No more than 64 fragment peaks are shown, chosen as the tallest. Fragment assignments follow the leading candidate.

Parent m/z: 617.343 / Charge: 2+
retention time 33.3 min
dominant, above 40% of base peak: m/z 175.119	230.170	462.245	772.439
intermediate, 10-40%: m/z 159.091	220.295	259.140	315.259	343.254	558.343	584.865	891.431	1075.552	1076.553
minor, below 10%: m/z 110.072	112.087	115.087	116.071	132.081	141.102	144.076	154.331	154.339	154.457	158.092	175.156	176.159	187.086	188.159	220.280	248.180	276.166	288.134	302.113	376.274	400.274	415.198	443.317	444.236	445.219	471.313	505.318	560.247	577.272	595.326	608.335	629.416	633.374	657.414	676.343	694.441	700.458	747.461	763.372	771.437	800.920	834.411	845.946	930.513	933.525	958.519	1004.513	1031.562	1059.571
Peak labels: 175.119 (y1) | 276.166 (y2) | 462.245 (y3) | 577.272 (y4) | 676.343 (y5) | 763.372 (y6) | 834.411 (y7) | 891.431 (y8) | 343.254 (b1) | 400.274 (b2) | 471.313 (b3) | 558.343 (b4) | 657.414 (b5) | 772.439 (b6) | 958.519 (b7) | 1059.571 (b8) | 158.092 (y1-NH3) | 259.140 (y2-NH3) | 444.236 (y3-H2O) | 445.219 (y3-NH3) | 560.247 (y4-NH3) | 315.259 (a1) | 443.317 (a3) | 629.416 (a5) | 608.335 (parent-H2O++) | 288.134 (int(WT)) | 302.113 (int(DW)) | 112.087 (R-NH3 immonium) | 159.091 (W immonium) | 230.170 (cleaved tag)
Plausible peptides:
- (+229.16)-LGASVDWTR | 99%
Molecular formula: C52[13C]4H89N14[15N]O16 | Share of listed intensity explained: 74% | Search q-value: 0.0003 | From protein: Valine--tRNA ligase (valS, A0ABX6NJ08) | Location: 136-144 | Organism: Oceanidesulfovibrio marinus | Residues whose order the peaks leave open: none

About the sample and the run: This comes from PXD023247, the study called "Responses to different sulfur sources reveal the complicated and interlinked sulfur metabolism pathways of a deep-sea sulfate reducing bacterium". The sample analysed here came from Oceanidesulfovibrio marinus. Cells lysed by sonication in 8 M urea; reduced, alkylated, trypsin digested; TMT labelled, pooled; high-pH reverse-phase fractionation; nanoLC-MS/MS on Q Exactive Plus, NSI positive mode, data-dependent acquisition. The sample: run type: fraction series; strain: CS1; material: cells. The protein sample was treated with trypsin for digestion. Instrument: Q Exactive Plus (fragmentation by HCD).